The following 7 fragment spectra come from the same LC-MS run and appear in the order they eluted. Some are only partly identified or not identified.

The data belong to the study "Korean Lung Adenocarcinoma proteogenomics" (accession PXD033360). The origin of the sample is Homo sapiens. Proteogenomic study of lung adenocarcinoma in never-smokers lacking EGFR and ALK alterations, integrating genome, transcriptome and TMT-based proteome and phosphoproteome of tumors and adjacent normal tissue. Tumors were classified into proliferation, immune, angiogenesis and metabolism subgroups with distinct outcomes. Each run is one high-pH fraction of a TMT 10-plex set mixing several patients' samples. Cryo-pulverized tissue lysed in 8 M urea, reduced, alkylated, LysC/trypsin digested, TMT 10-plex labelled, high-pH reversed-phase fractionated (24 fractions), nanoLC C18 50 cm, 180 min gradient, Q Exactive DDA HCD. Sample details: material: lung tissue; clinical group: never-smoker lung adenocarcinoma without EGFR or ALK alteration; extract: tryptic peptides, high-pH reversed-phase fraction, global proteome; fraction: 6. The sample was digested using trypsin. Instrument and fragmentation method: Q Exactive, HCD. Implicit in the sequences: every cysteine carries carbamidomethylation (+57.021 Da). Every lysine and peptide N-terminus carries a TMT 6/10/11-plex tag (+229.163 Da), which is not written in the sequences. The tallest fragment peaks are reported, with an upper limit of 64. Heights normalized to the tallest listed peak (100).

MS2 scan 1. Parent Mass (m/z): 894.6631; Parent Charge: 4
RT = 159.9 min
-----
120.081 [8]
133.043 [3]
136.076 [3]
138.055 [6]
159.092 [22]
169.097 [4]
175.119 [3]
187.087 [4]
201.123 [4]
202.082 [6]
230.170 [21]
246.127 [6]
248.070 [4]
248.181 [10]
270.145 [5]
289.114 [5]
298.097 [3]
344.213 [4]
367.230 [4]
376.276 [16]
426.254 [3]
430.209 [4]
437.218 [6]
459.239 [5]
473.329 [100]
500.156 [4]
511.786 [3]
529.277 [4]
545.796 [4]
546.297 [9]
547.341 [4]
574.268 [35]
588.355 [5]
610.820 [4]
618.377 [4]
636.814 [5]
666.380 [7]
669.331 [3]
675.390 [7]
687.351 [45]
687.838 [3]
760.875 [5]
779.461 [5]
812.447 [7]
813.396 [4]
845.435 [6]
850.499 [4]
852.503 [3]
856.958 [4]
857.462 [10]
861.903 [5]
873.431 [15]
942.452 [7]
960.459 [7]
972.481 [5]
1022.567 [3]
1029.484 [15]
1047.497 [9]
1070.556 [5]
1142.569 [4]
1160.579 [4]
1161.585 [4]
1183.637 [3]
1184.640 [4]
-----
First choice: NDDLWSSLSNSCLESDFTSGGVCHSDPK isolated at M+3
Match confidence: 0.75
Not ruled out: NDDLWSSLSN(+0.98)SCLESDFTSGGVCHSDPK isolated at M+2, probability 0.25
Protein match: Endoplasmic reticulum aminopeptidase 2 (ERAP2, Q6P179)
Observed mass: 3574.623 Da (M+3 peak)
Marked peaks (best match):
-----
120.081 [8] (immonium F)
133.043 [3] (immonium C(cam))
136.076 [3] (?)
138.055 [6] (?)
159.092 [22] (immonium W)
169.097 [4] (?)
175.119 [3] (?)
187.087 [4] (?)
201.123 [4] (internal SL)
202.082 [6] (internal SN)
230.170 [21] (intact tag)
246.127 [6] (?)
248.070 [4] (internal SC)
248.181 [10] (?)
270.145 [5] (?)
289.114 [5] (internal SNS)
298.097 [3] (internal CH)
344.213 [4] (b1+)
367.230 [4] (?)
376.276 [16] (y1+)
426.254 [3] (?)
430.209 [4] (?)
437.218 [6] (?)
459.239 [5] (b2+)
473.329 [100] (y2+)
500.156 [4] (internal CHSD)
511.786 [3] (?)
529.277 [4] (?)
545.796 [4] (?)
546.297 [9] (?)
547.341 [4] (?)
574.268 [35] (b3+)
588.355 [5] (y3+)
610.820 [4] (?)
618.377 [4] (?)
636.814 [5] (y10++)
666.380 [7] (?)
669.331 [3] (?)
675.390 [7] (y4+)
687.351 [45] (b4+)
687.838 [3] (?)
760.875 [5] (y12++)
779.461 [5] (?)
812.447 [7] (y5+)
813.396 [4] (?)
845.435 [6] (a5+)
850.499 [4] (?)
852.503 [3] (?)
856.958 [4] (?)
857.462 [10] (?)
861.903 [5] (y14++)
873.431 [15] (b5+)
942.452 [7] (b6-H2O+)
960.459 [7] (b6+)
972.481 [5] (y6+)
1022.567 [3] (?)
1029.484 [15] (b7-H2O+)
1047.497 [9] (b7+)
1070.556 [5] (?)
1142.569 [4] (b8-H2O+)
1160.579 [4] (b8+)
1161.585 [4] (b8+ iso1)
1183.637 [3] (?)
1184.640 [4] (?)
-----

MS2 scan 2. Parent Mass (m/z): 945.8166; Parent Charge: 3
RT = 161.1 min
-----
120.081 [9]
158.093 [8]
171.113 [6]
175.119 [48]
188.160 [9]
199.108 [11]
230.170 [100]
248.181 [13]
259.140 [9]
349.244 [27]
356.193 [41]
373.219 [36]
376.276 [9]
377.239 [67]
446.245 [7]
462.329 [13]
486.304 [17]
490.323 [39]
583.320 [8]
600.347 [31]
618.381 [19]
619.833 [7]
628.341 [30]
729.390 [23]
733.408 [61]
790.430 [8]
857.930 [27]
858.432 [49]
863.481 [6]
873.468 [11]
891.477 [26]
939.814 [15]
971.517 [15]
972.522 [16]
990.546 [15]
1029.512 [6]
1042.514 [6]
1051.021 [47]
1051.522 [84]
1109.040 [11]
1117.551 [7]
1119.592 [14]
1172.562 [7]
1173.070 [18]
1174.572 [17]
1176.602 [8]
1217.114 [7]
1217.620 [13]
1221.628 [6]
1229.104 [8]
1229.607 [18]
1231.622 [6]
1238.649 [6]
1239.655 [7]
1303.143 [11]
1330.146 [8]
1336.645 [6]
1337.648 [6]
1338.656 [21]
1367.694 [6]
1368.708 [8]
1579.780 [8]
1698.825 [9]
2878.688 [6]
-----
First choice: FLQDGTVEGCLEQRLEENLPTR isolated at M+2
Match confidence: 0.99
Chemical formula: C118[13C]4H198N33[15N]O41S
Protein match: C2 domain-containing protein 5 (C2CD5, Q86YS7)
Observed mass: 2834.428 Da (M+2 peak)
Marked peaks:
-----
120.081 [9] (immonium F)
158.093 [8] (y1-NH3+)
171.113 [6] (internal PT-CO)
175.119 [48] (y1+)
188.160 [9] (?)
199.108 [11] (internal PT)
230.170 [100] (intact tag)
248.181 [13] (?)
259.140 [9] (y2-NH3+)
349.244 [27] (a1+)
356.193 [41] (y3-NH3+)
373.219 [36] (y3+)
376.276 [9] (?)
377.239 [67] (b1+)
446.245 [7] (?)
462.329 [13] (a2+)
486.304 [17] (y4+)
490.323 [39] (b2+)
583.320 [8] (y5-NH3+)
600.347 [31] (y5+)
618.381 [19] (b3+)
619.833 [7] (y10-NH3++)
628.341 [30] (y10++)
729.390 [23] (y6+)
733.408 [61] (b4+)
790.430 [8] (b5+)
857.930 [27] (y14++)
858.432 [49] (y7+)
863.481 [6] (a6+)
873.468 [11] (b6-H2O+)
891.477 [26] (b6+)
939.814 [15] (?)
971.517 [15] (y8+)
972.522 [16] (y8+ iso1)
990.546 [15] (b7+)
1029.512 [6] (?)
1042.514 [6] (y18-NH3++)
1051.021 [47] (y18++)
1051.522 [84] (y18++ iso1)
1109.040 [11] (b17-NH3++)
1117.551 [7] (b17++)
1119.592 [14] (b8+)
1172.562 [7] (y20++)
1173.070 [18] (y20++ iso1)
1174.572 [17] (b18++)
1176.602 [8] (b9+)
1217.114 [7] (?)
1217.620 [13] (?)
1221.628 [6] (?)
1229.104 [8] (y21++)
1229.607 [18] (y21++ iso1)
1231.622 [6] (?)
1238.649 [6] (y10-NH3+)
1239.655 [7] (y10-NH3+ iso1)
1303.143 [11] (?)
1330.146 [8] (?)
1336.645 [6] (b10+)
1337.648 [6] (b10+ iso1)
1338.656 [21] (b10+ iso2)
1367.694 [6] (y11-NH3+)
1368.708 [8] (y11-NH3+ iso1)
1579.780 [8] (?)
1698.825 [9] (?)
2878.688 [6] (?)
-----

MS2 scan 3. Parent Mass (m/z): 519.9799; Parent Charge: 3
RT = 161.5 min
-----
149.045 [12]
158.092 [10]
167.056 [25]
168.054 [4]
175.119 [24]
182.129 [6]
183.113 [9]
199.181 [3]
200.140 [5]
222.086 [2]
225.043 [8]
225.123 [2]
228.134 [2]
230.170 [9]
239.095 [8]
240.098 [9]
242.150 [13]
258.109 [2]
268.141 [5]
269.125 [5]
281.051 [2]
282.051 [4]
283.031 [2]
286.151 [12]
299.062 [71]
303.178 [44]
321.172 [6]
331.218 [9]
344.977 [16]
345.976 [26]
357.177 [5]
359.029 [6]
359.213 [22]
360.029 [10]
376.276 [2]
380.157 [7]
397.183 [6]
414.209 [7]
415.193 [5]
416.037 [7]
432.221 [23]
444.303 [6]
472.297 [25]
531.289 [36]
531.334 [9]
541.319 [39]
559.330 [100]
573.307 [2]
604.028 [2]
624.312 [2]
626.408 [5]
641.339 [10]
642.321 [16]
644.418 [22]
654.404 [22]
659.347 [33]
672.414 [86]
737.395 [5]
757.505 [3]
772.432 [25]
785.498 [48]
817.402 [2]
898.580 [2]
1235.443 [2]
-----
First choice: ELSLLLQVEQR isolated at M+1
Match confidence: 0.99
Chemical formula: C66[13C]4H122N17[15N]O21
Protein match: Mixed lineage kinase domain-like protein (MLKL, Q8NB16)
Observed mass: 1556.918 Da (M+1 peak)
Marked peaks:
-----
149.045 [12] (?)
158.092 [10] (y1-NH3+)
167.056 [25] (?)
168.054 [4] (?)
175.119 [24] (y1+)
182.129 [6] (?)
183.113 [9] (?)
199.181 [3] (?)
200.140 [5] (internal QV-CO)
222.086 [2] (?)
225.043 [8] (?)
225.123 [2] (?)
228.134 [2] (internal QV)
230.170 [9] (intact tag)
239.095 [8] (?)
240.098 [9] (internal EQ-H2O)
242.150 [13] (internal LQ)
258.109 [2] (internal EQ)
268.141 [5] (?)
269.125 [5] (?)
281.051 [2] (?)
282.051 [4] (?)
283.031 [2] (?)
286.151 [12] (y2-NH3+)
299.062 [71] (?)
303.178 [44] (y2+)
321.172 [6] (y5-H2O++)
331.218 [9] (a1+)
344.977 [16] (?)
345.976 [26] (?)
357.177 [5] (internal QVE)
359.029 [6] (?)
359.213 [22] (b1+)
360.029 [10] (?)
376.276 [2] (?)
380.157 [7] (?)
397.183 [6] (?)
414.209 [7] (y3-H2O+)
415.193 [5] (y3-NH3+)
416.037 [7] (?)
432.221 [23] (y3+)
444.303 [6] (a2+)
472.297 [25] (b2+)
531.289 [36] (y4+)
531.334 [9] (a3+)
541.319 [39] (b3-H2O+)
559.330 [100] (b3+)
573.307 [2] (?)
604.028 [2] (?)
624.312 [2] (?)
626.408 [5] (?)
641.339 [10] (y5-H2O+)
642.321 [16] (y5-NH3+)
644.418 [22] (a4+)
654.404 [22] (b4-H2O+)
659.347 [33] (y5+)
672.414 [86] (b4+)
737.395 [5] (?)
757.505 [3] (a5+)
772.432 [25] (y6+)
785.498 [48] (b5+)
817.402 [2] (?)
898.580 [2] (b6+)
1235.443 [2] (?)
-----

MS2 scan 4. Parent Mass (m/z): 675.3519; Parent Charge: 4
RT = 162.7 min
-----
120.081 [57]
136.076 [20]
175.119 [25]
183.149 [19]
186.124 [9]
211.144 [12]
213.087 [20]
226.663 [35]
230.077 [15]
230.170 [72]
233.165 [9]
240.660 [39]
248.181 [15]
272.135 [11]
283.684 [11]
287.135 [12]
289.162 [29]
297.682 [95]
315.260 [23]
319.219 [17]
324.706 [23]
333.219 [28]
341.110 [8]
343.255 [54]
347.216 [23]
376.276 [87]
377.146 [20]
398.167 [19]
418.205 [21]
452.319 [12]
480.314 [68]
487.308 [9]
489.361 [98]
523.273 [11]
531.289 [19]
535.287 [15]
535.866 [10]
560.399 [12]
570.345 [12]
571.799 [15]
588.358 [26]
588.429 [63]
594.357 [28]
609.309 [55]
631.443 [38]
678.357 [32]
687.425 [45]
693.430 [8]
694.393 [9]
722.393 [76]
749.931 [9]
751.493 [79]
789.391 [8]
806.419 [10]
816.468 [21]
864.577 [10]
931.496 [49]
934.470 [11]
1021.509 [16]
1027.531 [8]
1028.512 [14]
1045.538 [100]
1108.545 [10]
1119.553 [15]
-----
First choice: LHNVFNDFLM(+15.99)LSNTQFIENR isolated at M+1
Match confidence: 0.85
Chemical formula: C118[13C]4H186N31[15N]O35S
Observed mass: 2697.378 Da (M+1 peak)
Marked peaks:
-----
120.081 [57] (immonium F)
136.076 [20] (?)
175.119 [25] (y1+)
183.149 [19] (?)
186.124 [9] (?)
211.144 [12] (?)
213.087 [20] (?)
226.663 [35] (?)
230.077 [15] (?)
230.170 [72] (intact tag)
233.165 [9] (?)
240.660 [39] (b2++)
248.181 [15] (?)
272.135 [11] (y2-NH3+)
283.684 [11] (?)
287.135 [12] (?)
289.162 [29] (y2+)
297.682 [95] (b3++)
315.260 [23] (a1+)
319.219 [17] (?)
324.706 [23] (?)
333.219 [28] (?)
341.110 [8] (?)
343.255 [54] (b1+)
347.216 [23] (b4++)
376.276 [87] (?)
377.146 [20] (internal FND)
398.167 [19] (?)
418.205 [21] (y3+)
452.319 [12] (a2+)
480.314 [68] (b2+)
487.308 [9] (?)
489.361 [98] (?)
523.273 [11] (?)
531.289 [19] (y4+)
535.287 [15] (b7++)
535.866 [10] (?)
560.399 [12] (?)
570.345 [12] (?)
571.799 [15] (?)
588.358 [26] (?)
588.429 [63] (?)
594.357 [28] (b3+)
609.309 [55] (?)
631.443 [38] (?)
678.357 [32] (y5+)
687.425 [45] (?)
693.430 [8] (b4+)
694.393 [9] (?)
722.393 [76] (?)
749.931 [9] (?)
751.493 [79] (?)
789.391 [8] (y6-NH3+)
806.419 [10] (y6+)
816.468 [21] (?)
864.577 [10] (?)
931.496 [49] (?)
934.470 [11] (?)
1021.509 [16] (y8+)
1027.531 [8] (?)
1028.512 [14] (?)
1045.538 [100] (?)
1108.545 [10] (y9+)
1119.553 [15] (?)
-----

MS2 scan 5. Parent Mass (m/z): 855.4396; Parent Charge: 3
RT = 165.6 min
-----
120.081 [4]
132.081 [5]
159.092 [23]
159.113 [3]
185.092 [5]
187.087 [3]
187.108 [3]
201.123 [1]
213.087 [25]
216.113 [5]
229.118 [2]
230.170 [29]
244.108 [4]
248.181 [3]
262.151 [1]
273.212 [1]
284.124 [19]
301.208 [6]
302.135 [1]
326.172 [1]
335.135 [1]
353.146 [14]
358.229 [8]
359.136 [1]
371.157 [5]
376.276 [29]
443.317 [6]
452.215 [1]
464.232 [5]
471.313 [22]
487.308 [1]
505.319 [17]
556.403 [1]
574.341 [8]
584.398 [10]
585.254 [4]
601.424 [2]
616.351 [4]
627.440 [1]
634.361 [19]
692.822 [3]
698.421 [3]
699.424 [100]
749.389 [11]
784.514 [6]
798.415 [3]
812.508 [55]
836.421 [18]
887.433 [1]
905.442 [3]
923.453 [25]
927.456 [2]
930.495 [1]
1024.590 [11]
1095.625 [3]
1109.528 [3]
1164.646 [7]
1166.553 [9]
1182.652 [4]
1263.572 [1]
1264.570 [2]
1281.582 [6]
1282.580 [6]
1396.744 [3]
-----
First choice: AGLLDLPDASVN(+0.98)GWSSDEEK isolated at M+2
Match confidence: 0.90
Chemical formula: C106[13C]8H178N24[15N]2O40
Protein match: V-type proton ATPase 116 kDa subunit a 3 (TCIRG1, Q13488)
Observed mass: 2563.297 Da (M+2 peak)
Marked peaks:
-----
120.081 [4] (?)
132.081 [5] (?)
159.092 [23] (immonium W)
159.113 [3] (internal SV-CO)
185.092 [5] (internal PD-CO)
187.087 [3] (?)
187.108 [3] (internal SV)
201.123 [1] (internal LD-CO)
213.087 [25] (internal PD)
216.113 [5] (internal GW-CO)
229.118 [2] (internal LD)
230.170 [29] (intact tag)
244.108 [4] (internal GW)
248.181 [3] (?)
262.151 [1] (?)
273.212 [1] (a1+)
284.124 [19] (internal PDA)
301.208 [6] (b1+)
302.135 [1] (internal SVN(+0.98))
326.172 [1] (internal DLP)
335.135 [1] (?)
353.146 [14] (?)
358.229 [8] (b2+)
359.136 [1] (internal N(+0.98)GW)
371.157 [5] (internal PDAS)
376.276 [29] (y1+)
443.317 [6] (a3+)
452.215 [1] (?)
464.232 [5] (?)
471.313 [22] (b3+)
487.308 [1] (y2-H2O+)
505.319 [17] (y2+)
556.403 [1] (a4+)
574.341 [8] (?)
584.398 [10] (b4+)
585.254 [4] (internal PDASVN(+0.98))
601.424 [2] (?)
616.351 [4] (y3-H2O+)
627.440 [1] (?)
634.361 [19] (y3+)
692.822 [3] (?)
698.421 [3] (?)
699.424 [100] (b5+)
749.389 [11] (y4+)
784.514 [6] (a6+)
798.415 [3] (?)
812.508 [55] (b6+)
836.421 [18] (y5+)
887.433 [1] (?)
905.442 [3] (y6-H2O+)
923.453 [25] (y6+)
927.456 [2] (?)
930.495 [1] (?)
1024.590 [11] (b8+)
1095.625 [3] (b9+)
1109.528 [3] (y7+)
1164.646 [7] (b10-H2O+)
1166.553 [9] (y8+)
1182.652 [4] (b10+)
1263.572 [1] (y9-H2O+)
1264.570 [2] (y9-H2O+ iso1)
1281.582 [6] (y9+)
1282.580 [6] (y9+ iso1)
1396.744 [3] (b12+)
-----

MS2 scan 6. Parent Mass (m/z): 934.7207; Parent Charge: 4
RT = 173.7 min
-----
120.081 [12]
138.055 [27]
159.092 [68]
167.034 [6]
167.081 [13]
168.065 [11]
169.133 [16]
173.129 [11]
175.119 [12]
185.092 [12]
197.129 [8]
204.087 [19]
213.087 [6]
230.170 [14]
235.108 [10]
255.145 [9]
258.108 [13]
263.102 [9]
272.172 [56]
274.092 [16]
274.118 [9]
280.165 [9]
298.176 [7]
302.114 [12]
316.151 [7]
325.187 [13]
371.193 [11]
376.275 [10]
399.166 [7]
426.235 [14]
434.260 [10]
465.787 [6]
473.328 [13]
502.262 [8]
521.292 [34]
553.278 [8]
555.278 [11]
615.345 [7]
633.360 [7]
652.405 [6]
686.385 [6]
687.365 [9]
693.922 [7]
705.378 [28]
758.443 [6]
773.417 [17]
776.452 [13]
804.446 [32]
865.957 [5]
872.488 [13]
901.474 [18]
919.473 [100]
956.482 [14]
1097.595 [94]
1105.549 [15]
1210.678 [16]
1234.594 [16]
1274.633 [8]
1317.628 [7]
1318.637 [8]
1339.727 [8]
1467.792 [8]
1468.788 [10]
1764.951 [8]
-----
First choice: GFSPSVDWETVDFDSAPSIQELPVQSAITEPR isolated at M+2
Match confidence: 0.99
Chemical formula: C164[13C]4H254N39[15N]O56
Protein match: Sulfite oxidase, mitochondrial (SUOX, P51687)
Observed mass: 3734.854 Da (M+2 peak)
Marked peaks:
-----
120.081 [12] (immonium F)
138.055 [27] (?)
159.092 [68] (immonium W)
167.034 [6] (?)
167.081 [13] (internal SP-H2O)
168.065 [11] (?)
169.133 [16] (internal PV-CO)
173.129 [11] (?)
175.119 [12] (y1+)
185.092 [12] (internal SP)
197.129 [8] (internal PV)
204.087 [19] (?)
213.087 [6] (?)
230.170 [14] (intact tag)
235.108 [10] (internal FS)
255.145 [9] (y2-NH3+)
258.108 [13] (internal QE)
263.102 [9] (internal DF)
272.172 [56] (y2+)
274.092 [16] (?)
274.118 [9] (internal DW-CO)
280.165 [9] (internal PSI-H2O)
298.176 [7] (internal PSI)
302.114 [12] (internal DW)
316.151 [7] (internal TVD)
325.187 [13] (internal PVQ)
371.193 [11] (internal IQE)
376.275 [10] (?)
399.166 [7] (?)
426.235 [14] (internal PSIQ)
434.260 [10] (b2+)
465.787 [6] (?)
473.328 [13] (?)
502.262 [8] (y4+)
521.292 [34] (b3+)
553.278 [8] (?)
555.278 [11] (internal PSIQE)
615.345 [7] (y5+)
633.360 [7] (?)
652.405 [6] (?)
686.385 [6] (y6+)
687.365 [9] (b5-H2O+)
693.922 [7] (?)
705.378 [28] (b5+)
758.443 [6] (?)
773.417 [17] (y7+)
776.452 [13] (a6+)
804.446 [32] (b6+)
865.957 [5] (?)
872.488 [13] (?)
901.474 [18] (y8+)
919.473 [100] (b7+)
956.482 [14] (?)
1097.595 [94] (y10+)
1105.549 [15] (b8+)
1210.678 [16] (y11+)
1234.594 [16] (b9+)
1274.633 [8] (?)
1317.628 [7] (b10-H2O+)
1318.637 [8] (b10-H2O+ iso1)
1339.727 [8] (y12+)
1467.792 [8] (y13+)
1468.788 [10] (y13+ iso1)
1764.951 [8] (y16+)
-----

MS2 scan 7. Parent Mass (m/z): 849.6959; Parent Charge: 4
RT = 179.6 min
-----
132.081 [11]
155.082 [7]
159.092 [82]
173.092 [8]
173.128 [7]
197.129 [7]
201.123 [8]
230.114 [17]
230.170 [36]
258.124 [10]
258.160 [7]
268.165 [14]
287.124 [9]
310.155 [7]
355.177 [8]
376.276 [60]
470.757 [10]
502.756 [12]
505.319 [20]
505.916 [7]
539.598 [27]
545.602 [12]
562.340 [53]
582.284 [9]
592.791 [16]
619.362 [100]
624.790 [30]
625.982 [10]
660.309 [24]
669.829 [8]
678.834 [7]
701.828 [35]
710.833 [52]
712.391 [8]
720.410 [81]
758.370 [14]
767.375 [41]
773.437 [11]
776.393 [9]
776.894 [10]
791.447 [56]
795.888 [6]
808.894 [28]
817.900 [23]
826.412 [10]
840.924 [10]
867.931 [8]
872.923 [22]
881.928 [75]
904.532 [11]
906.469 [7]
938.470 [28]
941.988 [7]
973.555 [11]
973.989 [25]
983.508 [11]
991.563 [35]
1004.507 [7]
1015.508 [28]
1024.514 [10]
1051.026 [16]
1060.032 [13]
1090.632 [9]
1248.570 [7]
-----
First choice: RM(+15.99)QDLDEDATLTQLATAWVSLATGGEK isolated at M+1
Match confidence: 0.99
Chemical formula: C140[13C]8H242N36[15N]2O50S
Protein match: Coatomer subunit epsilon (COPE, O14579)
Observed mass: 3394.754 Da (M+1 peak)
Marked peaks:
-----
132.081 [11] (?)
155.082 [7] (internal AT-H2O)
159.092 [82] (immonium W)
173.092 [8] (internal AT)
173.128 [7] (internal SL-CO)
197.129 [7] (?)
201.123 [8] (internal SL)
230.114 [17] (internal TQ)
230.170 [36] (intact tag)
258.124 [10] (internal AW)
258.160 [7] (?)
268.165 [14] (?)
287.124 [9] (?)
310.155 [7] (?)
355.177 [8] (?)
376.276 [60] (y1+)
470.757 [10] (?)
502.756 [12] (b6++)
505.319 [20] (y2+)
505.916 [7] (?)
539.598 [27] (?)
545.602 [12] (?)
562.340 [53] (y3+)
582.284 [9] (?)
592.791 [16] (?)
619.362 [100] (y4+)
624.790 [30] (b8++)
625.982 [10] (?)
660.309 [24] (b9++)
669.829 [8] (?)
678.834 [7] (?)
701.828 [35] (b10-H2O++)
710.833 [52] (b10++)
712.391 [8] (b4-CH4SO+)
720.410 [81] (y5+)
758.370 [14] (?)
767.375 [41] (b11++)
773.437 [11] (y6-H2O+)
776.393 [9] (b4+)
776.894 [10] (?)
791.447 [56] (y6+)
795.888 [6] (?)
808.894 [28] (b12-H2O++)
817.900 [23] (b12++)
826.412 [10] (?)
840.924 [10] (?)
867.931 [8] (?)
872.923 [22] (b13-H2O++)
881.928 [75] (b13++)
904.532 [11] (y7+)
906.469 [7] (?)
938.470 [28] (b14++)
941.988 [7] (?)
973.555 [11] (y8-H2O+)
973.989 [25] (b15++)
983.508 [11] (?)
991.563 [35] (y8+)
1004.507 [7] (b6+)
1015.508 [28] (b16-H2O++)
1024.514 [10] (b16++)
1051.026 [16] (b17-H2O++)
1060.032 [13] (b17++)
1090.632 [9] (y9+)
1248.570 [7] (b8+)
-----